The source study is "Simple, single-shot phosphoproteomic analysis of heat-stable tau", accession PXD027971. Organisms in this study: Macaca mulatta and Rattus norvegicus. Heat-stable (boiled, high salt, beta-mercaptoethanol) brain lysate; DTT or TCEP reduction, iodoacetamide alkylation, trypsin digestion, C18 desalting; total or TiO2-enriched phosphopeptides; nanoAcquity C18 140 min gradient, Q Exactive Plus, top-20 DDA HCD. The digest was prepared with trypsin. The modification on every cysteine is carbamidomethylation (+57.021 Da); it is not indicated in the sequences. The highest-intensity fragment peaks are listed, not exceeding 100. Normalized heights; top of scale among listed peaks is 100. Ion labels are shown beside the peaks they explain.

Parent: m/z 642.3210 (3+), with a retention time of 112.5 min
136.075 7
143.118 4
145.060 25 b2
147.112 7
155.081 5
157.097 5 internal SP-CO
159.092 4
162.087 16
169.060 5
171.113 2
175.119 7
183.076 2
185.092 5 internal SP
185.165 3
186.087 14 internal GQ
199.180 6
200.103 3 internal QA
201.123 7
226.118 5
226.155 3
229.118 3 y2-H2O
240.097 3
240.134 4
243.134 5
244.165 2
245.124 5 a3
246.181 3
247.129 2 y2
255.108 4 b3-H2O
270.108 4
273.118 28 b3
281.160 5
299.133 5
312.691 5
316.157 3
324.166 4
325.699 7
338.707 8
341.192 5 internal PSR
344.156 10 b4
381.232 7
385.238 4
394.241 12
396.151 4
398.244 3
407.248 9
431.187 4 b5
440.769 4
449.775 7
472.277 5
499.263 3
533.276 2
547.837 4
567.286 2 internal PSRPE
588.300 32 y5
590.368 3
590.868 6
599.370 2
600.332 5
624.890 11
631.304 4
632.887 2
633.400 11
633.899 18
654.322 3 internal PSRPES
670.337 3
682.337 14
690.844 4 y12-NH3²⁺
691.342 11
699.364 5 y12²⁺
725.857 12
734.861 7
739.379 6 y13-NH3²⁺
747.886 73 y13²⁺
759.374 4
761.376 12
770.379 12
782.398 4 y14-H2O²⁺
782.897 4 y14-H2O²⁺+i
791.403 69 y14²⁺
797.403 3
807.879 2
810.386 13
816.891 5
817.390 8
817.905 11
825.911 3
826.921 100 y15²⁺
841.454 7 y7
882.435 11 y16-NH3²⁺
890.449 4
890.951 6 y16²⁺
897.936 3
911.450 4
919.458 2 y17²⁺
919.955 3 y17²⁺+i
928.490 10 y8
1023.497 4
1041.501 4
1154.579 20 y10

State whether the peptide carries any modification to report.
No reportable modification.

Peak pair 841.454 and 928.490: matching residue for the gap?
Gap of 87.036 observed, consistent with residue mass 87.032 for serine (S).

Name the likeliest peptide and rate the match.
SGQASPSRPESPRPPFDL, 0.99

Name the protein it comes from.
Dynamin-1 (Dnm1, P21575, Rattus norvegicus), residues 847 to 864; it is shared, with other genes numbering 1.

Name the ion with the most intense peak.
m/z 826.921 is identified as y15²⁺, representing the last 15 residues (ASPSRPESPRPPFDL), charge 2+.

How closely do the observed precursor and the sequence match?
The calculated m/z equals 642.3219; accordingly, the error equals -1.4 ppm.